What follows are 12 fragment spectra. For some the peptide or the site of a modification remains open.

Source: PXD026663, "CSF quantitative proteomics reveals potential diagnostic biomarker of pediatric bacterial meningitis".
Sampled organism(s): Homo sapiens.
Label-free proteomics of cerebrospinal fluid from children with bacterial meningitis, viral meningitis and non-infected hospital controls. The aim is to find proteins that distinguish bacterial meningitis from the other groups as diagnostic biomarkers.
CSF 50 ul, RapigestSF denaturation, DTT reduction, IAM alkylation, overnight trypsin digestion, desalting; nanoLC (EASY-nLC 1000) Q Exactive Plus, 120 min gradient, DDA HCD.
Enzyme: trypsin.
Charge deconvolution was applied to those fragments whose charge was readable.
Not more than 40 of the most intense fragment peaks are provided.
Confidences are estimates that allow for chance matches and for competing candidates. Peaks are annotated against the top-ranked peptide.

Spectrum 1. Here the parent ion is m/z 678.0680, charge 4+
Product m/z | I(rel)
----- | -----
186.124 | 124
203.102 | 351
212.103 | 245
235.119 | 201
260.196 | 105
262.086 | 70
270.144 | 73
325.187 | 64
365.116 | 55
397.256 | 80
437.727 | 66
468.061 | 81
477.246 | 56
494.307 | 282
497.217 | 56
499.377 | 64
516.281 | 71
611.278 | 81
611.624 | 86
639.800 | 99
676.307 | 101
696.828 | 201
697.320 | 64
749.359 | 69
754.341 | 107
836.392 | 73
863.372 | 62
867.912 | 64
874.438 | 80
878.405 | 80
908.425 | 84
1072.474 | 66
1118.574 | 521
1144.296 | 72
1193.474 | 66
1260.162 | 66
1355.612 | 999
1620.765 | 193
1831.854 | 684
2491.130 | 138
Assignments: {"1831.854": "y_15", "1118.574": "y_9", "203.102": "b_2", "494.307": "y_4", "212.103": "internal PN", "235.119": "internal PH", "696.828": "y_11++", "1620.765": "y_13", "754.341": "y_12++", "260.196": "y_2", "639.800": "y_10++", "397.256": "y_3", "878.405": "b_7", "836.392": "y_20+++", "516.281": "internal TK(cam)TQ", "262.086": "internal TC(cam)", "749.359": "y_18+++", "1072.474": "b_9-NH3", "437.727": "y_7++", "325.187": "internal PNL", "867.912": "y_14++", "497.217": "internal PFHD"}
Best hit: TTC(cam)TK(cam)TQPNLDNC(cam)PFHDQPHLK
ID confidence: 0.60
Also possible: (cam)-TTC(cam)TKTQPNLDNC(cam)PFHDQPHLK (prob. 0.10)

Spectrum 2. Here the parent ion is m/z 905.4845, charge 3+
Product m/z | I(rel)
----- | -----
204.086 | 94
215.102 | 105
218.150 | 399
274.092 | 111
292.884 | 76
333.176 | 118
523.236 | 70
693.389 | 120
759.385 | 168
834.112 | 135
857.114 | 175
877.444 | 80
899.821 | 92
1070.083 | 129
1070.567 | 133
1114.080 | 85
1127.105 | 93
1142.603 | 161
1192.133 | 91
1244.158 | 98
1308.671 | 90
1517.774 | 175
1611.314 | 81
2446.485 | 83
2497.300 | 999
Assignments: {"2497.300": "b_22", "218.150": "y_2", "1070.083": "y_19++", "693.389": "y_6", "215.102": "b_2"}
Best hit: VDFTLSSERDFALLSLQVPLKDAK + a sodium ion in place of a proton (+21.982 Da) (site open)
ID confidence: 0.40

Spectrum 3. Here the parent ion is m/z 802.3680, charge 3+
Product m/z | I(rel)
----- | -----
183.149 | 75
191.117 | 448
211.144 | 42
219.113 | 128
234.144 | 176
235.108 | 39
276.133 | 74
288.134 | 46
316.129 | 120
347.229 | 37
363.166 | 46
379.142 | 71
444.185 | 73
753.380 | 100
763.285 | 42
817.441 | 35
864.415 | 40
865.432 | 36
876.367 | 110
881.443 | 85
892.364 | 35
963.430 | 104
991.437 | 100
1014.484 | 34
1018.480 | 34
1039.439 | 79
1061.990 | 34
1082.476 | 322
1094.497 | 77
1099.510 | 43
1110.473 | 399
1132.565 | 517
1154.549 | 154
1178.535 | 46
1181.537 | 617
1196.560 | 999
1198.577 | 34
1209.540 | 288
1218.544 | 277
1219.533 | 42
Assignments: no assignments
Best hit: no confident match

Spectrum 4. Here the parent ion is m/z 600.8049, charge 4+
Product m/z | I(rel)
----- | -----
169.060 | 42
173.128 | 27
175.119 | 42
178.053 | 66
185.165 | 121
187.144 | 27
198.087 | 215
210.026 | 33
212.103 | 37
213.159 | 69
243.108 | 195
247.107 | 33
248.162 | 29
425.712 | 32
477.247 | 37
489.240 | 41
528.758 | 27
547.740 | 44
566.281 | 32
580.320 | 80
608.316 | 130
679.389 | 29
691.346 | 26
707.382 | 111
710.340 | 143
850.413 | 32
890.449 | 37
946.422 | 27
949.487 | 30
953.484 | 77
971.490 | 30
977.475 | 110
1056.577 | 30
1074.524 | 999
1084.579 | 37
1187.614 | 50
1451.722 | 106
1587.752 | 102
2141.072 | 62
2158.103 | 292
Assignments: {"1074.524": "y_9", "2158.103": "y_18", "243.108": "b_2", "608.316": "internal PREPQ", "707.382": "internal PREPQV", "977.475": "y_8", "1451.722": "y_12", "2141.072": "y_18-NH3", "1187.614": "y_10", "489.240": "y_8++", "425.712": "b_7++", "850.413": "b_7", "949.487": "b_8", "248.162": "y_2", "528.758": "y_9-H2O++"}
Best hit: (cam)-GQPREPQVYTLPPSREEMTK
ID confidence: 0.35

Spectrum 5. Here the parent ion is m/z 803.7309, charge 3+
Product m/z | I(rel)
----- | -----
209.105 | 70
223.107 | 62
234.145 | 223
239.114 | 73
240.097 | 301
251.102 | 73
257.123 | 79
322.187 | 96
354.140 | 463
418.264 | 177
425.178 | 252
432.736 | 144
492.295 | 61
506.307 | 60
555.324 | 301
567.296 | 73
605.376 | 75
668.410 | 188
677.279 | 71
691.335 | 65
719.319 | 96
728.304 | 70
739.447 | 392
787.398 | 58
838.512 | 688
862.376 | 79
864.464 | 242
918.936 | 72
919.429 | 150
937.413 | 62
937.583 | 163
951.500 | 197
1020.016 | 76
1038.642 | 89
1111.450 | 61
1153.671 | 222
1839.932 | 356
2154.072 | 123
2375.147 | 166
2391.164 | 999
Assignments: {"838.512": "y_8", "354.140": "b_3-NH3", "739.447": "y_7", "1839.932": "y_18", "555.324": "y_5", "240.097": "b_2-NH3", "425.178": "b_4-NH3", "234.145": "y_2", "668.410": "y_6", "418.264": "y_4", "937.583": "y_9", "322.187": "internal ALH", "1038.642": "y_10", "257.123": "b_2", "1020.016": "y_20++", "239.114": "b_2-H2O", "209.105": "internal HA"}
Best hit: QQNAQGGFSSTQDTVVALHALSK and a sodium ion in place of a proton (+21.982 Da), position not fixed by the fragments
ID confidence: 0.90
Source protein: Alpha-2-macroglobulin (A2M, P01023)

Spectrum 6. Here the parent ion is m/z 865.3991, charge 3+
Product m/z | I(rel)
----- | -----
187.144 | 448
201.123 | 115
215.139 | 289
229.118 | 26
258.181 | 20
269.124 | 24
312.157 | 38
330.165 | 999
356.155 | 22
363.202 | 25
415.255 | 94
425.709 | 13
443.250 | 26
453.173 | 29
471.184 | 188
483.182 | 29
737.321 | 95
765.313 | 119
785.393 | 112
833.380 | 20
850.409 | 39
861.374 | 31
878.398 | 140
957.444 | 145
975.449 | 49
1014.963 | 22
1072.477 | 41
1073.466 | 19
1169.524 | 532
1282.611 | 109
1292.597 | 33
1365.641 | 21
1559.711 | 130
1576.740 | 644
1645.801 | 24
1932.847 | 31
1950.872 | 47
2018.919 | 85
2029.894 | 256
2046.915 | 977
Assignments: {"1072.477": "b_10", "312.157": "b_3-NH3", "1932.847": "b_18"}
Best hit: QLSC(cam)VANQNGSQADC(cam)ELGNPFKR as its M+1 isotope
ID confidence: 0.25
Also possible: QLSC(cam)VANQN(deam)GSQADC(cam)ELGNPFKR (prob. 0.10)

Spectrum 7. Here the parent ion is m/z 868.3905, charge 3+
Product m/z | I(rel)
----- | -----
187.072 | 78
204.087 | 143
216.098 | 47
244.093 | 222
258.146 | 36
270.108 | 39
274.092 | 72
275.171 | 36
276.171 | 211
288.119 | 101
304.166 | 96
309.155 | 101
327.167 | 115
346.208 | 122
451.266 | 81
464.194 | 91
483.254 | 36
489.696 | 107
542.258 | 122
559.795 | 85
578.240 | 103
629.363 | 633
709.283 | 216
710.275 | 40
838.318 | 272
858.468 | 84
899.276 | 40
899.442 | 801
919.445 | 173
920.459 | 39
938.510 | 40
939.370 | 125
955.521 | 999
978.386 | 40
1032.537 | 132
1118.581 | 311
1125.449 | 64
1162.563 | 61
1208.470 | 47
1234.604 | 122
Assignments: {"955.521": "y_9", "629.363": "y_6", "1118.581": "y_10", "838.318": "b_6", "709.283": "b_5", "276.171": "a_2", "939.370": "b_7", "346.208": "y_3", "327.167": "internal PTQ", "578.240": "b_4", "288.119": "internal ETG", "309.155": "internal PTQ-H2O", "304.166": "b_2", "464.194": "b_3", "559.795": "y_10++", "858.468": "y_8", "187.072": "internal GE", "1208.470": "b_10-H2O", "978.386": "b_8-H2O", "270.108": "internal ETG-H2O", "275.171": "y_2", "258.146": "y_2-NH3", "483.254": "internal PSVAQ"}
Best hit: (cam)-VFC(cam)NMETGETC(cam)VYPTQPSVAQK
ID confidence: 0.75

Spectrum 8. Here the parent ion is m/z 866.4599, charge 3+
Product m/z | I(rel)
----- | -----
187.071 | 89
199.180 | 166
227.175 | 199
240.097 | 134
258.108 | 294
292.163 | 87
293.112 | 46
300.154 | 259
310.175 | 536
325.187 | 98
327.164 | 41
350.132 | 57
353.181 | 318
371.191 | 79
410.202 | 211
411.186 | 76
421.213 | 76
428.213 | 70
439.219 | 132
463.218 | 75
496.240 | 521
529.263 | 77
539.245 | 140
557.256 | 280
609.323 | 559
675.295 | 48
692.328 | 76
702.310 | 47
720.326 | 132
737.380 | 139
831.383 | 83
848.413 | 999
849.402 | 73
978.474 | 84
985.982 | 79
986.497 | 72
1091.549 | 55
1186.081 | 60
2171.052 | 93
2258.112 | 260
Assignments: {"2258.112": "y_22", "227.175": "b_2", "199.180": "a_2", "2171.052": "y_21", "978.474": "y_9", "985.982": "y_19++", "1186.081": "y_23++", "1091.549": "y_10"}
Best hit: LLISSLSESPASVSILSQADNTSKK + a sodium ion in place of a proton (+21.982 Da) (site open)
ID confidence: 0.40

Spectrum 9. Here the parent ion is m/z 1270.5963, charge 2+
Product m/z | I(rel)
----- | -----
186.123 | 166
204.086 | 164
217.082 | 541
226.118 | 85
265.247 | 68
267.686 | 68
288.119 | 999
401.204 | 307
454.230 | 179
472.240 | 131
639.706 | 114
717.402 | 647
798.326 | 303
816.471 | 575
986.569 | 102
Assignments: {"288.119": "b_3", "217.082": "b_2", "401.204": "b_4", "454.230": "b_5-H2O", "186.123": "internal GK", "472.240": "b_5", "226.118": "internal PGA"}
Best hit: SEALAVDGAGKPGAEEAQDPEGKGEQ
ID confidence: 0.60

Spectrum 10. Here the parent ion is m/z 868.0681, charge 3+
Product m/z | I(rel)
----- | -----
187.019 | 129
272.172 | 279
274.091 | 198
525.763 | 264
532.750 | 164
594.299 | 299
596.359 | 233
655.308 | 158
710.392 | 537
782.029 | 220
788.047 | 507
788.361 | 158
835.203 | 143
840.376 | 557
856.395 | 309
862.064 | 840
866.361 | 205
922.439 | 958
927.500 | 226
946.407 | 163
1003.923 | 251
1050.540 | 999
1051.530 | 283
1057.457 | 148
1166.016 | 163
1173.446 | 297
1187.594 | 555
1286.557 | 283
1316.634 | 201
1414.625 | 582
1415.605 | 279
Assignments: no assignments
Best hit: no confident match

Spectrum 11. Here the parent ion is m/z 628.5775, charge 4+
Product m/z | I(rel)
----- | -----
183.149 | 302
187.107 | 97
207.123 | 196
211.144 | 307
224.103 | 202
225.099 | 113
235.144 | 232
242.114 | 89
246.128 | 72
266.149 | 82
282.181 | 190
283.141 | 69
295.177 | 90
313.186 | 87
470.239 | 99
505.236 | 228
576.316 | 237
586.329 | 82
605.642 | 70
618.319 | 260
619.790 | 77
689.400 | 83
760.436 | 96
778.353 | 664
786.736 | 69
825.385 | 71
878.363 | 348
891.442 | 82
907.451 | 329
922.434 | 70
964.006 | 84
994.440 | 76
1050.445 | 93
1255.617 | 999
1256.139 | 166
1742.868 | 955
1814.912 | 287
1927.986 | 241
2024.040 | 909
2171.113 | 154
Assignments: {"2024.040": "y_17", "576.316": "y_4", "470.239": "b_4-H2O", "187.107": "y_1-NH3", "689.400": "y_5"}
Best hit: LSWTADEGVFDNFVLKIRDTK(cam)
ID confidence: 0.20
Also possible: LSWTADEGVFDNFVLKIRD(cam)TK (prob. 0.15)

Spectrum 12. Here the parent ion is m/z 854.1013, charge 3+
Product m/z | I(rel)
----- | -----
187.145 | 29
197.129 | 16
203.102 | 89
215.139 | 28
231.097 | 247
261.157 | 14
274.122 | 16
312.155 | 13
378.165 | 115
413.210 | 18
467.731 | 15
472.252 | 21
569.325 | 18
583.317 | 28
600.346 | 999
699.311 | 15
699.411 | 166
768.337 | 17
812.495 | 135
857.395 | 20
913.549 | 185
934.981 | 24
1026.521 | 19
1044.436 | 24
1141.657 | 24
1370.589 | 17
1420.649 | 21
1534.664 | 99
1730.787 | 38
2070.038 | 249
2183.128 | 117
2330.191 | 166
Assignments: {"600.346": "y_6", "2070.038": "y_19", "231.097": "b_2", "913.549": "y_9", "2330.191": "y_21", "699.411": "y_7", "812.495": "y_8", "2183.128": "y_20", "378.165": "b_3", "1534.664": "b_13", "203.102": "a_2", "1730.787": "b_15-H2O", "187.145": "internal LT-CO", "215.139": "internal LT", "583.317": "y_6-NH3", "1141.657": "y_11", "934.981": "y_17++", "1026.521": "y_19-H2O++", "197.129": "internal VP", "261.157": "internal FL"}
Best hit: TEFLSNYLTNVDDITLVPGTLGR and a sodium ion in place of a proton (+21.982 Da), position not fixed by the fragments
ID confidence: 0.40